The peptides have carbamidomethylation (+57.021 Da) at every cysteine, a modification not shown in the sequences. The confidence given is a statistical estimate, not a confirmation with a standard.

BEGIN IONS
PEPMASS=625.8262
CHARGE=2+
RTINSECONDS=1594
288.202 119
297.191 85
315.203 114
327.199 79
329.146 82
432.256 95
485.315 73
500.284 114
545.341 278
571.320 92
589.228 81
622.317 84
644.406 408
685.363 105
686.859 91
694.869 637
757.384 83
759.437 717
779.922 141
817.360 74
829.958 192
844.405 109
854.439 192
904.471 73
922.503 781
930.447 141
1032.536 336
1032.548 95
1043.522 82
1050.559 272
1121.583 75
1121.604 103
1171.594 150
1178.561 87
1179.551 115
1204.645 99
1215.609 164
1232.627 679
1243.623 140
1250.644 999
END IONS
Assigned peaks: b3 = 329.146; y3 = 432.256; y4 = 545.341; b5-H2O = 589.228; y5 = 644.406; y6 = 759.437; y7 = 922.503; y8-H2O = 1032.548; y8 = 1050.559; y9 = 1121.604; precursor = 1250.644
Suggested sequence: EAQYDVLERK
Chance of being right: 0.99
Modified residues: none
Elemental formula: C54H87N15O19
Calculated monoisotopic mass: 1249.6303 Da
Bond coverage: 7 of 9
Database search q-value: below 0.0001

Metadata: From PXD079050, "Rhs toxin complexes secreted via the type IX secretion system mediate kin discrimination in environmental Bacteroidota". The biological source of the sample is Chryseobacterium nematophagum. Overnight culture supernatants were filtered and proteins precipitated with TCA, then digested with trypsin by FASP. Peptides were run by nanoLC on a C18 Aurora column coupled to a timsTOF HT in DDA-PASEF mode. Protease: trypsin. The mass spectrometer was timsTOF HT.